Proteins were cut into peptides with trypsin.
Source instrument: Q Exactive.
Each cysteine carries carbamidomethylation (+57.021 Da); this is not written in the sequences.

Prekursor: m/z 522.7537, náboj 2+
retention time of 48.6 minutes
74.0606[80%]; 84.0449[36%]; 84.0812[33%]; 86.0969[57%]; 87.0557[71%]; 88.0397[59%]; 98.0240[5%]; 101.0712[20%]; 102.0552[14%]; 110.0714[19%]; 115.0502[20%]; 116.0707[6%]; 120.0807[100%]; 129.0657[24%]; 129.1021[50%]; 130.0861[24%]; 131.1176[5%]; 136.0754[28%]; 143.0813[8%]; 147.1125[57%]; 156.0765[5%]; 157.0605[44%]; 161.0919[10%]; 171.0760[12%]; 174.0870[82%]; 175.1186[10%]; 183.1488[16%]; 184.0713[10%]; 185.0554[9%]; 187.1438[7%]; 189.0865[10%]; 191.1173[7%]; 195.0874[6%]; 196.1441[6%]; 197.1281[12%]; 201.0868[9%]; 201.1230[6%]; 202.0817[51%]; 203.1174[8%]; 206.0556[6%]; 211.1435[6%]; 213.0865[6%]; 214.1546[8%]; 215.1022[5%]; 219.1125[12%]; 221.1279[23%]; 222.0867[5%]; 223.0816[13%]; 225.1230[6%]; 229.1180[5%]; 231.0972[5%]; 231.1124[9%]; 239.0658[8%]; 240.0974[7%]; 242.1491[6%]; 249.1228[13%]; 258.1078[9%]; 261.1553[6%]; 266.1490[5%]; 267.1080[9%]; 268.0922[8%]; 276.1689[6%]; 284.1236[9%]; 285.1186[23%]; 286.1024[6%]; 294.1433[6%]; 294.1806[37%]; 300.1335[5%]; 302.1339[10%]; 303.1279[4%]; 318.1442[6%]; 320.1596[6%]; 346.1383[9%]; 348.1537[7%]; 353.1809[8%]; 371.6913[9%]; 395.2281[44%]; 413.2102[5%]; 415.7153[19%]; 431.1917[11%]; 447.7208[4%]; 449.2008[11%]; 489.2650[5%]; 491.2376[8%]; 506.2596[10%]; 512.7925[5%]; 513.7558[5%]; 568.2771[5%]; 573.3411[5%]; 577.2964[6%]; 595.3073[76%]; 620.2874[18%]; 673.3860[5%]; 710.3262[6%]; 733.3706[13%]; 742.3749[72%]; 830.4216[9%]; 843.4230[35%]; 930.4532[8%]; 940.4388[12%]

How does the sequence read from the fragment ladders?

The precursor, m/z 522.7537 with charge state 2+, has neutral mass 1043.493 Da.

From a start of water plus a proton (19.018), the y ions read from the C-terminal end:
y1 147.1125: +128.0947 = K
y2 294.1806: +147.0681 = F
y3 395.2281: +101.0475 = T
y5 595.3073: +200.0792 = possibly A + E (order not shown)
y6 742.3749: +147.0676 = F
y7 843.4230: +101.0481 = T
y8 930.4532: +87.0302 = S
MH+ minus the last y ion: 114.05 = N

The b ladder begins at 1.007 (a proton) and is read from the N-terminus:
b2 202.0817: +201.0744 = possibly N + S (order not shown)
b3 303.1279: +101.0462 = T

Partial sequence: NSTF[200.0792]TFK.

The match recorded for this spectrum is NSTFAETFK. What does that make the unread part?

- AE: calculated 200.080, observed 200.0792
Calculated mass 1043.492 Da; observed 1043.493 Da.

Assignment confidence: 99%
Fragment matches:
T immonium	74.0606
E-18 immonium	84.0449
K-17 immonium	84.0812
a1	87.0557
E immonium	102.0552
F immonium	120.0807
y1-18	129.1021
y1-17	130.0861
y1	147.1125
internal ST-28	161.0919
internal ST-18	171.0760
a2	174.0870
b2-18	184.0713
b2-17	185.0554
internal ST	189.0865
internal FA-28	191.1173
internal AE	201.0868
b2	202.0817
internal ET-18	213.0865
internal FA	219.1125
internal TF-28	221.1279
internal ET	231.0972
internal TF-18	231.1124
internal TF	249.1228
y2-18	276.1689
internal AET-18	284.1236
b3-18	285.1186
b3-17	286.1024
y2	294.1806
internal AET	302.1339
b3	303.1279
internal TFA	320.1596
internal FAE	348.1537
y6(2+)	371.6913
y3	395.2281
y7-18(2+)	413.2102
internal TFAE	449.2008
y4-18	506.2596
y5-18	577.2964
y5	595.3073
y6	742.3749
y7	843.4230
y8	930.4532